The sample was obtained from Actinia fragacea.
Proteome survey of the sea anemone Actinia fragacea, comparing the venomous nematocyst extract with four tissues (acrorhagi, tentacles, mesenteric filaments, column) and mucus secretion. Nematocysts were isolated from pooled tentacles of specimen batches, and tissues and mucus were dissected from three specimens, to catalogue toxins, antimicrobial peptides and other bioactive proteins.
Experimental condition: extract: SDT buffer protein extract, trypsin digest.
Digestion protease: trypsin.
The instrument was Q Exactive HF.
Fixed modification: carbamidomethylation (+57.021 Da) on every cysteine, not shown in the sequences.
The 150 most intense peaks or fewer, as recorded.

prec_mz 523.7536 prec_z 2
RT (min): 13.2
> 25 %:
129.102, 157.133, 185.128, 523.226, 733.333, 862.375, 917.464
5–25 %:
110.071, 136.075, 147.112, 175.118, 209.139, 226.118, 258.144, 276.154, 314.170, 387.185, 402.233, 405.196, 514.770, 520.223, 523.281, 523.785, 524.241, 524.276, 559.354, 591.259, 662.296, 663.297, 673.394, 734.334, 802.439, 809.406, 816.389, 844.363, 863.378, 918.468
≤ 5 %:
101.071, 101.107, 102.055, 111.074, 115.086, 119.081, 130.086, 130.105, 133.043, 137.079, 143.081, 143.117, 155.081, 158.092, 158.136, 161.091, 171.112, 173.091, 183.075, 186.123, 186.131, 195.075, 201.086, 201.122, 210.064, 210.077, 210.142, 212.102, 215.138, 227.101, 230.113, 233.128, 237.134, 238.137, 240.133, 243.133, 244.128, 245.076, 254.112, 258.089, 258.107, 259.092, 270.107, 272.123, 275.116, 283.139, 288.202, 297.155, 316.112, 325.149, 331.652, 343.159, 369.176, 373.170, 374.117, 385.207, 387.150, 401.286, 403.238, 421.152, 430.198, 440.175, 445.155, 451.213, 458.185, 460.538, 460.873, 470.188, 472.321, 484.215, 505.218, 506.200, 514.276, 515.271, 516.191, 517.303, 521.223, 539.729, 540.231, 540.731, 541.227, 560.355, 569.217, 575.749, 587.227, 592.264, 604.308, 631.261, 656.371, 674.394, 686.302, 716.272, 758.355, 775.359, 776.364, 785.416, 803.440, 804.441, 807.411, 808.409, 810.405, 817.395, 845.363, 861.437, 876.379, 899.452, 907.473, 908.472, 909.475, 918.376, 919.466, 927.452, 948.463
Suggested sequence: AIEAAADEEK (almost certain, 99%)
Modified residues: none
Formula: C43H71N11O19
Calculated mass: 1045.4928 Da
Explained intensity: 54%
Observed mass: 1045.493 Da
Labelled peaks:
147.112 → y1
276.154 → y2
405.196 → y3
520.223 → y4
591.259 → y5
662.296 → y6
331.652 → y6^2+
733.333 → y7
862.375 → y8
185.128 → b2
314.170 → b3
385.207 → b4
129.102 → y1-H2O
130.086 → y1-NH3
258.144 → y2-H2O
387.185 → y3-H2O
844.363 → y8-H2O
157.133 → a2
115.086 → internal AA-CO
143.081 → internal AA
173.091 → internal EA-CO
183.075 → internal EA-H2O
201.086 → internal EA
215.138 → internal IE-CO
243.133 → internal IE
245.076 → internal DE
254.112 → internal EAA-H2O
258.107 → internal AAD
259.092 → internal EE
272.123 → internal EAA
316.112 → internal ADE
343.159 → internal EAAA
374.117 → internal DEE
387.150 → internal AADE
445.155 → internal ADEE
101.107 → imm K
102.055 → imm E
130.105 → y1-H2O M+1
158.136 → a2 M+1
186.131 → b2 M+1
521.223 → y4 M+1
592.264 → y5 M+1
663.297 → y6 M+1
734.334 → y7 M+1
845.363 → y8-H2O M+1
863.378 → y8 M+1